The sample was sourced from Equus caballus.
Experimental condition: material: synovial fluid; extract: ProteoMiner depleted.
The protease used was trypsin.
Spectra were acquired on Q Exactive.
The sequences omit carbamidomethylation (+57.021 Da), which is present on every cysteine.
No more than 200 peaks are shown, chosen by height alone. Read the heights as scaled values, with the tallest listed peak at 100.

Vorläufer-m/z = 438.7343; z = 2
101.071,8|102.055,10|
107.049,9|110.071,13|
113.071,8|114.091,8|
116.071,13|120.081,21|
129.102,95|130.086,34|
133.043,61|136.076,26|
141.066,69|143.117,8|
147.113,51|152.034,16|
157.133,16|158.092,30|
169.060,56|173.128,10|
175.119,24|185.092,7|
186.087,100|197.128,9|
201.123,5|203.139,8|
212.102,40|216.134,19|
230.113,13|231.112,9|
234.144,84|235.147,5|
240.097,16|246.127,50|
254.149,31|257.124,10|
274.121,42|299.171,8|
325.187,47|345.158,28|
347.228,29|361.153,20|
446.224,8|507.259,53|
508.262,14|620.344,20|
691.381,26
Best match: ANALCLSK, confident
Mods: only the fixed ones
Molecular formula: C36H65N11O12S
Theoretical neutral mass: 875.4535 Da
Error: +0.6 ppm
Matched intensity: 67%
Backbone bonds with an ion: 6 of 7
From protein: Pregnancy zone protein (LOC100061763, F6REX3)
Neutral mass: 875.454 Da
Fragment ions:
| m/z | ion |
|---|---|
| 147.113 | y(1) |
| 234.144 | y(2) |
| 347.228 | y(3) |
| 507.259 | y(4) |
| 620.344 | y(5) |
| 691.381 | y(6) |
| 186.087 | b(2) |
| 257.124 | b(3) |
| 129.102 | y(1)-H2O |
| 130.086 | y(1)-NH3 |
| 216.134 | y(2)-H2O |
| 169.060 | b(2)-NH3 |
| 240.097 | b(3)-NH3 |
| 158.092 | a(2) |
| 173.128 | internal-LS-CO |
| 201.123 | internal-LS |
| 246.127 | internal-LC-CO |
| 274.121 | internal-LC |
| 299.171 | internal-NAL |
| 345.158 | internal-ALC |
| 361.153 | internal-CLS |
| 133.043 | C(cam) immonium |
| 235.147 | y(2)+i |
| 508.262 | y(4)+i |